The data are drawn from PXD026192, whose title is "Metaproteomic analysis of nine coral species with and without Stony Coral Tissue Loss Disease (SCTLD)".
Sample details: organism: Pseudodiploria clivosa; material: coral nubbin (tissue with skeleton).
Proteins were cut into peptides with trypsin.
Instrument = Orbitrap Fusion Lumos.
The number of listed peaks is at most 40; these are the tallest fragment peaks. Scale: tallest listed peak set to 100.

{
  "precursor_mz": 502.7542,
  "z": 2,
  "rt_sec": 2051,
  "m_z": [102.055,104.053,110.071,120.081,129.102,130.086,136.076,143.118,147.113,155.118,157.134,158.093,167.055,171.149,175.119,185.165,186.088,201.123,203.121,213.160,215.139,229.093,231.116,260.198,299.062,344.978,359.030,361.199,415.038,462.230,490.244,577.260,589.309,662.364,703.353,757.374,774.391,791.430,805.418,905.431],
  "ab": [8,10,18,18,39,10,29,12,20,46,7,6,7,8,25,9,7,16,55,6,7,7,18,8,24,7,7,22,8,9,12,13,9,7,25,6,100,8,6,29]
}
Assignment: VMANVQ(+0.98)WR (prob. 0.99)
Formula: C44H69N13O12S; Mass error: +2.9 ppm; Share of listed intensity explained: 46%; Backbone bonds with an ion: 7 of 7; Observed mass: 1003.494 Da
What each peak is: imm(M) (104.05), y1-NH3 (158.09), y1 (175.12), int. AN (186.09), a2 (203.12), b2 (231.12), y2 (361.20), y3 (490.24), y4 (589.31), y5 (703.35), y6 (774.39), y7 (905.43)